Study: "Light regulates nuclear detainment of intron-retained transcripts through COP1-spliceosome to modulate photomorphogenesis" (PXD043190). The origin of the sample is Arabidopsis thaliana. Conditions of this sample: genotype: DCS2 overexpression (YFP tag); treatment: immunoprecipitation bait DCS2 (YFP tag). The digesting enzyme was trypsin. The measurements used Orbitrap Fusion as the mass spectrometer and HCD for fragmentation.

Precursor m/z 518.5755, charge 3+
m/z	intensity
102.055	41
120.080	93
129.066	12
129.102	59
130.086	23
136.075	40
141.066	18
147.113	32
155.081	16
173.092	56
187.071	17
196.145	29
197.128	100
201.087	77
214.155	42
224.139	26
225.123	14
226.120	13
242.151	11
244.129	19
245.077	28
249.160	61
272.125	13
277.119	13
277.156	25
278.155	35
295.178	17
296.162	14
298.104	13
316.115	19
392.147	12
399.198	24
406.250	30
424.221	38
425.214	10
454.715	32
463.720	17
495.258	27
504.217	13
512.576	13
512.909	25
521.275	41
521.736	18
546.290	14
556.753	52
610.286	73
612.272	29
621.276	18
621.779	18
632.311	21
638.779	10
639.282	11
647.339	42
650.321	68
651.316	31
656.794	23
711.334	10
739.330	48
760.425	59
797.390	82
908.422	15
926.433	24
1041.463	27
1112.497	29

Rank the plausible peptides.
- QLAEADEFEDKMK (prob. 99%)

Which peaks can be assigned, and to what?
  120.080 immonium F
  797.390 y6
  201.087 AE internal
  610.286 b6-H2O
  650.321 y5
  129.102 y1-H2O
  173.092 AE-CO internal
  556.753 y9²⁺
  739.330 b7-H2O
  214.155 a2
  521.275 y4
  102.055 immonium E
  424.221 b4-H2O
  278.155 y2
  147.113 y1
  454.715 y7-H2O²⁺
  406.250 y3
  612.272 y10-H2O²⁺
  1112.497 y9
  245.077 DE internal
  1041.463 y8
  495.258 b5-H2O
  224.139 b2-H2O
  399.198 y6²⁺
  926.433 y7
  656.794 y11²⁺
  130.086 y1-NH3
  632.311 y5-H2O
  316.115 EAD internal
  244.129 DK internal
  621.779 y10²⁺ isotope
  621.276 y10²⁺
  187.071 AD internal
  295.178 b3-H2O
  463.720 y7²⁺
  908.422 y7-H2O
  296.162 b3-NH3
  225.123 b2-NH3
  272.125 AEA internal
  512.576 precursor-H2O³⁺
  277.119 EF internal
  504.217 EDKM internal
  298.104 EAD-H2O internal
  392.147 DEF internal
  242.151 b2

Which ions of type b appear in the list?
b2.